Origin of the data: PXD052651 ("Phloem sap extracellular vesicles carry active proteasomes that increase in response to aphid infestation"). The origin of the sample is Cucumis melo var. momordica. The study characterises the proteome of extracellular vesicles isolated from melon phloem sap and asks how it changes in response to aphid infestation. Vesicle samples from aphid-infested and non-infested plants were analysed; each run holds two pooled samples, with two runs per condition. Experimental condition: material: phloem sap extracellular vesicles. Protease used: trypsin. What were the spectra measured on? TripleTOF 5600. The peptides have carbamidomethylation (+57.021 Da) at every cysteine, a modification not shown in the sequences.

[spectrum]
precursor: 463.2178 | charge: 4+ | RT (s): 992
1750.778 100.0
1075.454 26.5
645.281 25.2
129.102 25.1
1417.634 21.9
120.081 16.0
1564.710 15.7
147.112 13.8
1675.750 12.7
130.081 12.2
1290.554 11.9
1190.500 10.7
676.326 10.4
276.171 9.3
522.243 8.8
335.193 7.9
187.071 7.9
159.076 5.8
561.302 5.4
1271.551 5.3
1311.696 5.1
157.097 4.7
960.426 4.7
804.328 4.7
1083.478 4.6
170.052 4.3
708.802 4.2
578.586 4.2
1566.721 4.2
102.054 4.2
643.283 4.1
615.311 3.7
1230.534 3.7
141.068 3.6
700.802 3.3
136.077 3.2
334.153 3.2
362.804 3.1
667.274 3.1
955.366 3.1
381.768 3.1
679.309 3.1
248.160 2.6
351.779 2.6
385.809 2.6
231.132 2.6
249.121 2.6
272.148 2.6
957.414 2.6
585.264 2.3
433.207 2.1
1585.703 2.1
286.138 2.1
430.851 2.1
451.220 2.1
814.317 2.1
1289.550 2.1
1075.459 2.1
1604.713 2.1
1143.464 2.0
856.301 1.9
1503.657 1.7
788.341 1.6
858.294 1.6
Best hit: VGEFKVDDRHGCDSTK
Est. probability: 0.99
Runners-up: none close
Mods: only the fixed ones; Elemental formula: C76H120N24O28S; Monoisotopic mass: 1848.8425 Da; Error: -0.2 ppm; Cleavages seen: 12 of 15; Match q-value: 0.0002
Fragment matches:
m/z 102.05: immonium E
m/z 120.08: immonium F
m/z 129.10: a(2)
m/z 147.11: y(1)
m/z 157.10: b(2)
m/z 159.08: int(GE-CO)
m/z 187.07: int(GE)
m/z 231.13: y(2)-NH3
m/z 248.16: y(2)
m/z 272.15: b(5)-H2O^2+
m/z 276.17: int(FK)
m/z 286.14: b(3)
m/z 335.19: y(3)
m/z 433.21: b(4)
m/z 522.24: y(13)^3+
m/z 561.30: b(5)
m/z 645.28: y(11)^2+
m/z 667.27: y(6)
m/z 804.33: y(7)
m/z 960.43: y(8)
m/z 1075.46: y(9)
m/z 1271.55: y(11)-H2O
m/z 1289.55: y(11)
m/z 1417.63: y(12)
m/z 1564.71: y(13)
m/z 1675.75: y(14)-H2O
m/z 1750.78: y(15)